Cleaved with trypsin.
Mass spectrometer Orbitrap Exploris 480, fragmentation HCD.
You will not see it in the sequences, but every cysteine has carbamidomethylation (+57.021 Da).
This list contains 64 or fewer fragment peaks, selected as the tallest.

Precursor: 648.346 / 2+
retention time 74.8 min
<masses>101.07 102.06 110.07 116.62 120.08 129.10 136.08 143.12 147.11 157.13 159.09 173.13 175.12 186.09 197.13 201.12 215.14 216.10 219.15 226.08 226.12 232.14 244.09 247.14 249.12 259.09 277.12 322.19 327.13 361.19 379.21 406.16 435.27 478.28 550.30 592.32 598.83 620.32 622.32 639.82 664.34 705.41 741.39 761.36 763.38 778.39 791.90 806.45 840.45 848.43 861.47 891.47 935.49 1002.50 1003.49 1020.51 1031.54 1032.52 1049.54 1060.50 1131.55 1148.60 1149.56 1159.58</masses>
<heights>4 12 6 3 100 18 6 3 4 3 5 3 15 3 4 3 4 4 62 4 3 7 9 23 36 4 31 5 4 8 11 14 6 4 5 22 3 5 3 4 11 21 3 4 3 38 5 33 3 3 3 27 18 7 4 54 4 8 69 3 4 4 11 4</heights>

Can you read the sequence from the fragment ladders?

The precursor ion (m/z 648.346, charge 2+) has a neutral mass of 1294.677 Da.

y series, read from the C-terminus, beginning at water plus a proton (19.018):
y1 175.12: +156.10 = R
y2 232.14: +57.02 = G
y3 379.21: +147.07 = F
y4 478.28: +99.07 = V
y5 592.32: +114.04 = N
y6 705.41: +113.09 = L/I
y7 806.45: +101.04 = T
y8 935.49: +129.04 = E
y9 1049.54: +114.05 = N
y10 1148.60: +99.06 = V
What remains between the final y ion and the whole peptide (MH+)? 147.08 = F

Series: b; read from: N-terminus; start: a proton (1.007):
b2 247.14: +246.13 = a mass that would fit F + V
b3 361.19: +114.05 = N

The peptide matched here is FVNETINVFGR; its mass is calculated as 1294.667 Da. The steps do not tell L from I, so the letters chosen there are not shown by the ladders.

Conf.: 90%
Peak labels: 102.06 immonium E; 120.08 immonium F; 175.12 y1; 197.13 internal-TI-18; 215.14 internal-TI; 216.10 internal-NE-28; 219.15 a2; 226.08 internal-NE-18; 232.14 y2; 244.09 internal-NE; 247.14 b2; 361.19 b3; 379.21 y3; 478.28 y4; 592.32 y5; 639.82 parent-17^2+; 705.41 y6; 806.45 y7; 935.49 y8; 1032.52 y9-17; 1049.54 y9; 1148.60 y10
Probable second peptide in the scan: FEELNNDLFR (2+, m/z 648.82): 277.12 b2; 322.19 y2; 406.16 b3; 435.27 y3; 550.30 y4; 664.34 y5; 778.39 y6; 891.47 y7; 1020.51 y8; 1149.56 y9